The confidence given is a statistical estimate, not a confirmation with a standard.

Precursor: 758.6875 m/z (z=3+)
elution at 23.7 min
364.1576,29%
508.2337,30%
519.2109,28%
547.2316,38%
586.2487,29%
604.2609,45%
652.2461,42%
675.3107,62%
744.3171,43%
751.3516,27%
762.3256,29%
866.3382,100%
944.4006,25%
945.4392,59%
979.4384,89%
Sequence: [+57.0215]-VSTDSGASVTAYVLDVC[+57.0215]QGC[+57.0215]K [uncertain]
Precursor neutral mass: 2273.041 Da
Peak identities:
- b(5), 547.2316
- b(6)-H2O, 586.2487
- b(6), 604.2609
- y(5), 652.2461
- b(8)-H2O, 744.3171
- b(8), 762.3256
- y(7), 866.3382
- y(8), 979.4384

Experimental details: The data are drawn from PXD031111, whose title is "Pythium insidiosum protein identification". The sample analysed here came from Pythium sp. PV So7. Proteolytic enzyme: trypsin. The peptides were measured on Bruker Daltonics micrOTOF series.